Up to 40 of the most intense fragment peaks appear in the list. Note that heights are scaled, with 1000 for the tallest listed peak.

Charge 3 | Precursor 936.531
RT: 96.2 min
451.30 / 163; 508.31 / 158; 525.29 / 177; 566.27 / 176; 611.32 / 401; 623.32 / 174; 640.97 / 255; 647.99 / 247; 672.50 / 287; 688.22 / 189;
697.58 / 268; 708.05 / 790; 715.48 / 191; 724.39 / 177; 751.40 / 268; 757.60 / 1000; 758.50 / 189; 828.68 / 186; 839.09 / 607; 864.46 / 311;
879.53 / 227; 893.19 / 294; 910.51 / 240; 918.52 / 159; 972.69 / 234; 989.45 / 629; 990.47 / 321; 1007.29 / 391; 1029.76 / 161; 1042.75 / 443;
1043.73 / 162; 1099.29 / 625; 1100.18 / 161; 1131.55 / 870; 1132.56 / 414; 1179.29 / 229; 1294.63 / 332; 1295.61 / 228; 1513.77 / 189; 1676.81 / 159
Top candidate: [TMTpro]-EPPFTLPSGLAVYPAVLQDGK[TMTpro] (prob. 90%)
Elemental formula: C119[13C]14H209N25[15N]4O36
Share of listed intensity explained: 68%
Cleavages seen: 10 of 20
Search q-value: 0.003
From protein: Protein-associating with the carboxyl-terminal domain of ezrin (SCYL3, Q8IZE3)
Taxon: Homo sapiens
Observed mass: 2806.571 Da
Stretches of unproven order: E1-L6, P7-L10, P14-V16
Fragment assignments:
y1+ 451.30
y2+ 508.31
y8++ 566.27
y3+ 623.32
y9++ 647.99
b10++ 672.50
y10-H2O++ 688.22
y10++ 697.58
b11++ 708.05
y11-NH3++ or y11-H2O++ 724.39
y4+ 751.40
b12++ 757.60
b13++ 839.09
y5+ 864.46
y15++ 910.51
b16++ 972.69
b6+ 989.45
b6+ M+1 990.47
y8+ 1131.55
y8+ M+1 1132.56
b20++ 1179.29
y9+ 1294.63
y9+ M+1 1295.61
b12+ 1513.77
b13+ 1676.81

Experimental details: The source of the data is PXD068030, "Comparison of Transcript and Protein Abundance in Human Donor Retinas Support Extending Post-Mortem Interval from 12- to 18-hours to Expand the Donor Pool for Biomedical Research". The specimen is from Homo sapiens. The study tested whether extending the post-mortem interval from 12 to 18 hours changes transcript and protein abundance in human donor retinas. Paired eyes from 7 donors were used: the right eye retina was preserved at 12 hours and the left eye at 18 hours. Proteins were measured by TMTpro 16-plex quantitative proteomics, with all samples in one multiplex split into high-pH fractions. Cleavage enzyme: trypsin. Acquired on Orbitrap Eclipse with CID. Fragments were measured at unit resolution, so match them within 0.5 m/z.